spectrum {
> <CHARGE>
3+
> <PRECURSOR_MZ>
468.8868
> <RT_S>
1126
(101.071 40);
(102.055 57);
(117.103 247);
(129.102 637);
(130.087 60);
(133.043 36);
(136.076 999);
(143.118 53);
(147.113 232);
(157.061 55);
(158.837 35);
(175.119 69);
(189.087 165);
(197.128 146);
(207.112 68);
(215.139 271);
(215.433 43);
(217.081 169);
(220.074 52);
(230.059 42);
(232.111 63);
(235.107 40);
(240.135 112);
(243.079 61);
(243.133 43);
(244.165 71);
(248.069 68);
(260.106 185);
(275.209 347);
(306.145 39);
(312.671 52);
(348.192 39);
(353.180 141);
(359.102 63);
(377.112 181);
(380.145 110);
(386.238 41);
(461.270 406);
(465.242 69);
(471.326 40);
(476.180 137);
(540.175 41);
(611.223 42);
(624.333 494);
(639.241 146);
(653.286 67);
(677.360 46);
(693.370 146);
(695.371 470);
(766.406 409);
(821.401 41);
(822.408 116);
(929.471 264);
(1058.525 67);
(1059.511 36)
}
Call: VC[+57.0215]SQ[+0.9840]YAAYGEKK, probability 0.98
Formula: C61H93N15O21S
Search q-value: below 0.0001
Protein: Vitamin D-binding protein (GC, P02774)
Location: 219-230
Taxon: Homo sapiens
Peaks accounted for: y(1) +K 147.113 | y(2) +K 275.209 | y(4) +GE 461.270 | y(5) +Y 624.333 | y(5)^2+ 312.671 | y(6) +A 695.371 | y(6)^2+ 348.192 | y(7) +A 766.406 | y(8) +Y 929.471 | y(8)^2+ 465.242 | y(9) +Q[+0.9840] 1058.525 | y(11)^2+ +C[+57.0215]S 653.286 | b(2) +VC[+57.0215] 260.106 | b(4) +SQ[+0.9840] 476.180 | b(5) +Y 639.241 | y(1)-H2O 129.102 | y(1)-NH3 130.087 | y(3)-H2O 386.238 | y(6)-H2O 677.360 | a(2) 232.111 | internal SQ[+0.9840]-CO 189.087 | internal YA-CO 207.112 | internal SQ[+0.9840] 217.081 | internal C[+57.0215]S-CO 220.074 | internal C[+57.0215]S-H2O 230.059 | internal YA 235.107 | internal C[+57.0215]S 248.069 | internal YAA 306.145 | internal C[+57.0215]SQ[+0.9840]-H2O 359.102 | internal C[+57.0215]SQ[+0.9840] 377.112 | internal SQ[+0.9840]Y 380.145 | internal C[+57.0215]SQ[+0.9840]Y 540.175 | imm. E 102.055 | imm. C(cam) 133.043 | imm. Y 136.076

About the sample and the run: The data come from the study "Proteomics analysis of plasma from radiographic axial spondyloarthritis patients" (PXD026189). Origin (species): Homo sapiens. The protein sample was treated with trypsin for digestion. The instrument was Q Exactive HF.